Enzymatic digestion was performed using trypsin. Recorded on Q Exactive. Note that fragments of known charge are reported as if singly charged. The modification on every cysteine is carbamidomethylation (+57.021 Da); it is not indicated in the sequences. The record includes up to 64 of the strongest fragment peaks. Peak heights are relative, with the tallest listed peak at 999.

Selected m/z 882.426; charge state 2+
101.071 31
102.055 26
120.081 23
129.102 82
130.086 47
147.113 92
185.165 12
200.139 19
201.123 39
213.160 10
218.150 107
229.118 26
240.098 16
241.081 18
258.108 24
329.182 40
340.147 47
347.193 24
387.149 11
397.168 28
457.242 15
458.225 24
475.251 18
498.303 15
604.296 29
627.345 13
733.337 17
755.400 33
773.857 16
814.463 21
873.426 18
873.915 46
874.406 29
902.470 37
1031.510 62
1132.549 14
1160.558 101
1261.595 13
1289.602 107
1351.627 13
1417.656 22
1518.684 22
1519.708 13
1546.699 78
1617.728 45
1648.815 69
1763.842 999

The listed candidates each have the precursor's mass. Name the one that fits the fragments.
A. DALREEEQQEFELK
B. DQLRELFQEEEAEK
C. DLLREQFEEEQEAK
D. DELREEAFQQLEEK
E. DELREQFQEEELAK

Option C: DLLREQFEEEQEAK. Matches among the b and y ions: 3 for A, 7 for B, 19 for C, 3 for D and 6 for E.

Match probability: 99%
Peak labels:
* 101.071 = imm(Q)
* 102.055 = imm(E)
* 120.081 = imm(F)
* 129.102 = y1-H2O
* 130.086 = y1-NH3
* 147.113 = y1
* 200.139 = y2-H2O
* 201.123 = a2
* 218.150 = y2
* 229.118 = b2
* 240.098 = int EQ-H2O
* 258.108 = int EQ
* 329.182 = y3-H2O
* 347.193 = y3
* 387.149 = int EEQ
* 457.242 = y4-H2O
* 458.225 = y4-NH3
* 475.251 = y4
* 498.303 = b4
* 604.296 = y5
* 627.345 = b5
* 733.337 = y6
* 755.400 = b6
* 773.857 = b12^2
* 873.426 = p-H2O^2
* 873.915 = p-NH3^2
* 902.470 = b7
* 1031.510 = b8
* 1160.558 = b9
* 1289.602 = b10
* 1417.656 = b11
* 1546.699 = b12
* 1617.728 = b13
* 1648.815 = y13
* 1763.842 = p